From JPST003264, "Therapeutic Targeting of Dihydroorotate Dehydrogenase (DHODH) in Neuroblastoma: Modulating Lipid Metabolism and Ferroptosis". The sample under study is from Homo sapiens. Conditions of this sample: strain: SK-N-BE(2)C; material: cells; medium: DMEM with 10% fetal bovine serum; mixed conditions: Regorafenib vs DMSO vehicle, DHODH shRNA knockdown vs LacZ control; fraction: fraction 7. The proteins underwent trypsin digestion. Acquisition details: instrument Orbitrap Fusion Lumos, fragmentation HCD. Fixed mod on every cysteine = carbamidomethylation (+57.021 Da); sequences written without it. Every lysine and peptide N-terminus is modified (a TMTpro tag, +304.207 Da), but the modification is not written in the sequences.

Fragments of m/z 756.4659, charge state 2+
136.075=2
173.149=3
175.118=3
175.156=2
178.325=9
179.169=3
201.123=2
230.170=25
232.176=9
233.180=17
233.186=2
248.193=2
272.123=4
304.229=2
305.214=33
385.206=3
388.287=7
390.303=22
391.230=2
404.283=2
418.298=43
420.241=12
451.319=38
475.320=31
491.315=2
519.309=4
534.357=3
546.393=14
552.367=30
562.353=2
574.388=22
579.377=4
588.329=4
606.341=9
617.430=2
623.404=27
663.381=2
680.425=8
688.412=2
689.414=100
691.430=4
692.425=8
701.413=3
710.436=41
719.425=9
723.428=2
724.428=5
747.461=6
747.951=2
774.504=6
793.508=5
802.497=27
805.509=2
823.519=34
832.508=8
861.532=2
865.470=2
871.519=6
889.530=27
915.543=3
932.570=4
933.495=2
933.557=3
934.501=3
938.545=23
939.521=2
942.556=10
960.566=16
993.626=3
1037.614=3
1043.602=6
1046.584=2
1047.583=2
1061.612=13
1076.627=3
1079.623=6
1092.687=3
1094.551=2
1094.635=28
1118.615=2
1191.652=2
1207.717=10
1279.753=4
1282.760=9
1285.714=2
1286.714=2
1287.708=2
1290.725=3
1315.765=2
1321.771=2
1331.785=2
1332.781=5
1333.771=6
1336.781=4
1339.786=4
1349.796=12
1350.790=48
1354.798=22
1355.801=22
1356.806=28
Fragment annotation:
451.319 → y1 +K
552.367 → y2 +T
623.404 → y3 +A
710.436 → y4 +S
823.519 → y5 +I
938.545 → y6 +D
1037.614 → y7 +V
519.309 → y7^2
1094.635 → y8 +G
418.298 → b1 +L
475.320 → b2 +G
574.388 → b3 +V
689.414 → b4 +D
802.497 → b5 +I
889.530 → b6 +S
960.566 → b7 +A
1061.612 → b8 +T
534.357 → y2-H2O
692.425 → y4-H2O
805.509 → y5-H2O
1076.627 → y8-H2O
871.519 → b6-H2O
942.556 → b7-H2O
1043.602 → b8-H2O
390.303 → a1
546.393 → a3
774.504 → a5
861.532 → a6
932.570 → a7
747.461 → precursor-H2O^2
747.951 → precursor-NH3^2
201.123 → int IS
272.123 → int GVD
385.206 → int GVDI
305.214 → tag ion
Candidate: LGVDISATK
Certainty: 0.99
Alternative assignments: none
Elemental formula: C55[13C]14H120N12[15N]4O20 | Monoisotopic mass: 1510.9216 Da | Error: -2.9 ppm | Matched intensity: 62% | Cleavages seen: 8 of 8 | Source protein: Phenylalanine--tRNA ligase beta subunit (FARSB, Q9NSD9) | Measured neutral mass: 1510.917 Da